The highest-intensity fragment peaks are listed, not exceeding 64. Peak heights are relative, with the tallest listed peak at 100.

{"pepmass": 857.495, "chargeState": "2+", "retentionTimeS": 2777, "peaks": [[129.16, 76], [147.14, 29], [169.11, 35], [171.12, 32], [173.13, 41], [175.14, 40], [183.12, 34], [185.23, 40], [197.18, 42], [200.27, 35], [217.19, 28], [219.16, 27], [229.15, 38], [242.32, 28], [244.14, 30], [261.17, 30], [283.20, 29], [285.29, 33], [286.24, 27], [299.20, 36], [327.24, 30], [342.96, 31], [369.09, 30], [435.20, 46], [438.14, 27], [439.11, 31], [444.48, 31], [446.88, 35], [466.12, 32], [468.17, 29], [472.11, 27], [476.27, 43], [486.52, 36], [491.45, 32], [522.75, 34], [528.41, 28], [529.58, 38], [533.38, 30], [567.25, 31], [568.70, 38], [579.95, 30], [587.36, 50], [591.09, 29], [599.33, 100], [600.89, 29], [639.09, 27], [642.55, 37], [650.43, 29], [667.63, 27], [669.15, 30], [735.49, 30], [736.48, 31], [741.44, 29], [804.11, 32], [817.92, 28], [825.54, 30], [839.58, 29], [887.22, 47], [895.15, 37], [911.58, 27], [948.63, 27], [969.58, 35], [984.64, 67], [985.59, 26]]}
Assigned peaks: 129.16: y_1-H2O | 147.14: y_1 | 242.32: b_2 | 444.48: y_4 or y_9 2+ | 468.17: b_4-H2O | 599.33: b_5-H2O | 911.58: b_8-NH3 | 984.64: y_10 | 985.59: y_10 iso1
Candidate sequences:
1) KIEDMIPTATLGALLK, probability 0.90
Chemical formula: C77H136N18O23S; Backbone bonds with an ion: 3 of 15; Source protein: Flagellar hook-associated protein 1 (flgK, P57428); Location: 264-279

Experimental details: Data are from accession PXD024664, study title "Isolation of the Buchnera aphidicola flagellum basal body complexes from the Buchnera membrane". Sample from Buchnera aphidicola str. APS (Acyrthosiphon pisum). Conditions of this sample: strain: APS (symbiont of Acyrthosiphon pisum); material: Buchnera cells isolated from pea aphids; host: Acyrthosiphon pisum line LSR1, 4th instar. The peptides result from digestion with trypsin. Note that the instrument was Orbitrap Fusion. Fragments were measured at unit resolution, so match them within 0.5 m/z.